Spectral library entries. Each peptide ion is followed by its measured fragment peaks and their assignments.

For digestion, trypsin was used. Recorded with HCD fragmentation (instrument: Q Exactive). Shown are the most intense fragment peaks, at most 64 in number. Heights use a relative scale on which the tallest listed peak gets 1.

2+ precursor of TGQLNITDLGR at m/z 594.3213
101.071 / 0.49 "imm Q"
110.072 / 0.13
120.081 / 0.27
129.102 / 0.14
130.086 / 0.07
135.079 / 0.08
136.075 / 0.15
147.113 / 0.13
159.077 / 0.16 "b2+"
163.112 / 0.12
166.086 / 0.26
173.128 / 0.21
175.119 / 0.18 "y1+"
176.103 / 0.07
178.053 / 0.25
183.111 / 0.08
186.087 / 0.13
186.123 / 0.06
197.129 / 0.11
199.110 / 0.08
199.180 / 0.26
201.124 / 0.09
210.026 / 0.20
212.140 / 0.09
214.155 / 0.07
215.139 / 0.11
223.108 / 0.31
227.176 / 0.09
228.135 / 0.07
232.140 / 0.08 "y2+"
240.134 / 0.23
241.093 / 0.11
242.150 / 0.09
252.131 / 0.07
258.943 / 0.07
259.100 / 0.07
260.110 / 0.07
280.131 / 0.16
285.155 / 0.10
287.136 / 0.50 "b3+"
315.167 / 0.12
319.139 / 0.12
337.150 / 0.31
344.195 / 0.08
345.224 / 0.30 "y3+"
354.175 / 0.17
366.175 / 0.15
450.234 / 0.20
460.250 / 0.13 "y4+"
480.211 / 0.09
506.281 / 0.14 "y9-H2O++"
506.763 / 0.14
537.455 / 0.07
561.300 / 0.61 "y5+"
576.279 / 0.11
674.382 / 0.39 "y6+"
733.021 / 0.08
759.692 / 0.09
771.397 / 0.08 "y7-NH3+"
788.424 / 1.00 "y7+"
901.512 / 0.56 "y8+"
902.496 / 0.14
962.480 / 0.12
1012.519 / 0.10
ID confidence: secure

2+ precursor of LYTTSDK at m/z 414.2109
110.072 / 0.07
115.087 / 0.02
119.049 / 0.03
126.501 / 0.01
129.102 / 0.21 "y1-H2O+"
130.087 / 0.10 "y1-NH3+"
136.076 / 1.00 "imm Y"
147.113 / 0.19 "y1+"
150.055 / 0.05
157.097 / 0.01
160.043 / 0.01
175.107 / 0.02 "TT-CO internal"
175.122 / 0.01
178.053 / 0.03
183.150 / 0.01
185.092 / 0.03 "TT-H2O internal"
200.103 / 0.01
203.102 / 0.06 "TT internal"
204.029 / 0.03
223.155 / 0.01
226.119 / 0.03
226.155 / 0.02
237.123 / 0.01 "YT-CO internal"
244.130 / 0.07 "y2-H2O+"
244.165 / 0.14
247.108 / 0.01 "YT-H2O internal"
249.160 / 0.47 "a2+"
251.151 / 0.02
262.057 / 0.02
262.139 / 0.11 "y2+"
265.118 / 0.03 "YT internal"
268.097 / 0.01
272.124 / 0.02
277.156 / 0.06 "b2+"
286.103 / 0.02 "TSD-H2O internal"
296.093 / 0.01
304.115 / 0.02 "TSD internal"
324.088 / 0.03
331.161 / 0.03 "y3-H2O+"
341.114 / 0.03
348.155 / 0.02
348.665 / 0.02 "y6-H2O++"
349.172 / 0.27 "y3+"
386.240 / 0.03
405.160 / 0.04 "TTSD internal"
432.208 / 0.03 "y4-H2O+"
434.221 / 0.02
445.279 / 0.02
450.220 / 0.14 "y4+"
488.282 / 0.02
489.230 / 0.03
507.244 / 0.03
533.258 / 0.04 "y5-H2O+"
551.267 / 0.58 "y5+"
561.250 / 0.05
582.286 / 0.02
622.317 / 0.01
631.273 / 0.01
648.302 / 0.01
678.308 / 0.03
696.319 / 0.12 "y6-H2O+"
713.316 / 0.03
714.198 / 0.02
714.330 / 0.27 "y6+"
ID confidence: secure

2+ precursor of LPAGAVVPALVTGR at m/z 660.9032
115.087 / 0.06
129.102 / 0.04
130.087 / 0.05
141.102 / 0.10 "PA-CO internal"
147.113 / 0.12
163.111 / 0.07
169.097 / 0.14 "PA internal"
178.053 / 0.03
183.113 / 0.08
183.150 / 0.13 "a2+"
186.124 / 0.12
192.999 / 0.05
200.140 / 0.05
210.025 / 0.10
211.109 / 0.08
211.144 / 0.17 "b2+"
214.119 / 0.06
214.155 / 0.05
226.119 / 0.13 "PAG internal"
228.134 / 0.48 "GAV internal"
269.162 / 0.07
278.114 / 0.03
282.181 / 0.11 "b3+"
297.156 / 0.31 "PAGA internal"
299.172 / 0.03 "AGAV internal"
317.219 / 0.11
327.202 / 0.07 "GAVV internal"
333.188 / 0.04 "y3+"
339.204 / 0.05 "b4+"
368.229 / 0.07
382.245 / 0.08 "a5+"
391.198 / 0.03
396.224 / 0.34 "PAGAV internal"
410.241 / 0.10 "b5+"
446.259 / 0.11
467.301 / 0.04
481.313 / 0.08 "a6+"
495.293 / 0.17 "PAGAVV internal"
509.307 / 0.11 "b6+"
559.349 / 0.08
560.345 / 0.03
580.381 / 0.04 "a7+"
604.362 / 0.07 "y13++"
608.375 / 0.04 "b7+"
696.405 / 0.03 "y7-NH3+"
713.431 / 1.00 "y7+"
722.410 / 0.09
804.422 / 0.03
812.499 / 0.46 "y8+"
819.432 / 0.03
836.451 / 0.33
911.566 / 0.34 "y9+"
950.534 / 0.08
951.523 / 0.04
976.508 / 0.14
982.610 / 0.12 "y10+"
1039.624 / 0.39 "y11+"
1049.595 / 0.05
1075.582 / 0.07
1092.606 / 0.04
1110.661 / 0.41 "y12+"
1174.607 / 0.04
1189.615 / 0.05
1207.710 / 0.06 "y13+"
ID confidence: secure

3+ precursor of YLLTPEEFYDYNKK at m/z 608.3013
102.055 / 0.04 "imm E"
119.049 / 0.04
119.082 / 0.03
120.081 / 0.14 "imm F"
129.102 / 0.11 "y1-H2O+"
130.086 / 0.04 "y1-NH3+"
135.081 / 0.03
136.076 / 1.00 "imm Y"
142.122 / 0.04
147.112 / 0.05 "y1+"
163.111 / 0.04
171.114 / 0.03 "TP-CO internal"
175.119 / 0.04
176.019 / 0.03
178.053 / 0.05
187.144 / 0.09 "LT-CO internal"
199.108 / 0.12 "TP internal"
199.181 / 0.05 "LL-CO internal"
210.025 / 0.07
215.139 / 0.05 "LT internal"
226.118 / 0.03
227.103 / 0.16 "PE internal"
227.176 / 0.03 "LL internal"
230.113 / 0.04
249.160 / 0.54 "a2+"
251.103 / 0.04
277.155 / 0.17 "b2+"
278.113 / 0.07 "YN internal"
309.119 / 0.04
327.130 / 0.05
356.145 / 0.11 "PEE internal"
389.249 / 0.03 "y3+"
393.725 / 0.04
447.255 / 0.04
451.236 / 0.04
457.196 / 0.03 "TPEE internal"
503.217 / 0.04 "PEEF internal"
552.320 / 0.11 "y4+"
559.356 / 0.03
618.284 / 0.03 "y9++"
657.790 / 0.03
658.300 / 0.04 "y10-NH3++"
666.697 / 0.03
666.810 / 0.31 "y10++"
667.322 / 0.29
691.351 / 0.03
717.334 / 0.06 "y11++"
723.878 / 0.07
758.456 / 0.08
773.428 / 0.05
773.912 / 0.03
777.385 / 0.07
781.305 / 0.04 "PEEFYD internal"
830.408 / 0.14 "y6+"
831.401 / 0.05
872.512 / 0.03
890.469 / 0.03
891.466 / 0.03
977.469 / 0.12 "y7+"
985.597 / 0.04
1088.504 / 0.04 "y8-H2O+"
1106.512 / 0.14 "y8+"
1235.556 / 0.12 "y9+"
1332.614 / 0.13 "y10+"
ID confidence: secure

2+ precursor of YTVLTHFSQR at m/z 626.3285
104.588 / 0.07
105.066 / 0.11
109.697 / 0.08
129.066 / 0.12
129.102 / 0.09
133.061 / 0.29
136.076 / 0.22 "imm Y"
175.025 / 0.08
175.119 / 0.25 "y1+"
178.053 / 0.13
192.102 / 0.11
205.392 / 0.08
210.025 / 0.48
212.223 / 0.09
216.098 / 0.12
216.752 / 0.07
227.066 / 0.15
237.123 / 0.17 "a2+"
244.093 / 1.00
247.108 / 0.20 "b2-H2O+"
262.118 / 0.19
265.118 / 0.14 "b2+"
294.182 / 0.09
333.156 / 0.23
337.674 / 0.09 "y5++"
343.162 / 0.13
346.177 / 0.25 "b3-H2O+"
347.340 / 0.10
365.224 / 0.11
537.281 / 0.16 "y4+"
637.326 / 0.09
674.338 / 0.26 "y5+"
724.358 / 0.13
763.321 / 0.11
775.387 / 0.60 "y6+"
838.406 / 0.38
888.473 / 0.42 "y7+"
889.464 / 0.10
892.412 / 0.10
895.513 / 0.28
909.440 / 0.86
987.534 / 0.25 "y8+"
1008.515 / 0.41
ID confidence: secure